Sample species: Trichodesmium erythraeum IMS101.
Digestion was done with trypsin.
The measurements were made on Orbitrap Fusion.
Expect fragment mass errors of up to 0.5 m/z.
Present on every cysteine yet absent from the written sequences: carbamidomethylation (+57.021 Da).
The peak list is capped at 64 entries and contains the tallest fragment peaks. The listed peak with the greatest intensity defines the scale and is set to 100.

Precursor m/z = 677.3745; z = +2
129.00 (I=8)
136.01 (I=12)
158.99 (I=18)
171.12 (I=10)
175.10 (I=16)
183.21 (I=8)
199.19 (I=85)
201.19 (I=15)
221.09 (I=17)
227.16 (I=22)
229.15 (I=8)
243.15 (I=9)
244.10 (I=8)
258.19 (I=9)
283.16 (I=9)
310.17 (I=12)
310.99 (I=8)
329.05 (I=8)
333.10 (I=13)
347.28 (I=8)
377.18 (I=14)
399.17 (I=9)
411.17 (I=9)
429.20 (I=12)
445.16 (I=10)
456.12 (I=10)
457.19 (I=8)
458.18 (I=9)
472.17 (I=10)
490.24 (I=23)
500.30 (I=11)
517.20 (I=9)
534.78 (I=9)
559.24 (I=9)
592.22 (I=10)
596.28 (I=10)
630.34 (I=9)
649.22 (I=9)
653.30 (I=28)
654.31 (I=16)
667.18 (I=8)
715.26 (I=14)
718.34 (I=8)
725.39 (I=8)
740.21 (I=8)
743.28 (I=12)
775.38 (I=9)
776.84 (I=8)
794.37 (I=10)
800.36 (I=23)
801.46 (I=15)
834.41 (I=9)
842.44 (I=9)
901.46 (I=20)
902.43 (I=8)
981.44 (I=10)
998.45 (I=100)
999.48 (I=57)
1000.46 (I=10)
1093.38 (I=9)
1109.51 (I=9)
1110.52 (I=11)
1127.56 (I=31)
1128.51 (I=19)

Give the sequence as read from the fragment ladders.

A precursor at m/z 677.3745 with charge 2+ means a neutral mass of 1352.734 Da.

Beginning at water plus a proton (19.018), read the y ions from the C-terminus:
y1 175.10: +156.08 = R
y3 377.18: +202.08 = tentatively A + M, or D + S, or T + T, order unknown
y4 490.24: +113.06 = L/I
y5 653.30: +163.06 = Y
y6 800.36: +147.06 = F
y7 901.46: +101.10 = T
y8 998.45: +96.99 = P
y9 1127.56: +129.11 = E
What remains between the final y ion and the whole peptide (MH+)? 226.18 = tentatively E + P, or L/I + L/I, order unknown

Sequence with mass gaps: {226.18}EPTFYL{202.08}R. L stands for leucine or isoleucine, which have the same mass.

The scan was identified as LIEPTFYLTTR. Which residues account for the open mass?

226.18 = LI (calculated 226.168)
202.08 = TT (calculated 202.095)
Peptide mass: 1352.734 Da (calculated).

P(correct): 99%
Matched peaks: 998.45 = y8; 199.19 = a2; 999.48 = y8 13C; 1127.56 = y9; 653.30 = y5; 490.24 = y4; 800.36 = y6; 227.16 = b2; 901.46 = y7; 1128.51 = y9 13C; 175.10 = y1; 654.31 = y5 13C; 801.46 = y6 13C; 377.18 = y3; 136.01 = immonium Y; 1110.52 = y9-NH3; 981.44 = y8-NH3; 1109.51 = y9-H2O; 902.43 = y7 13C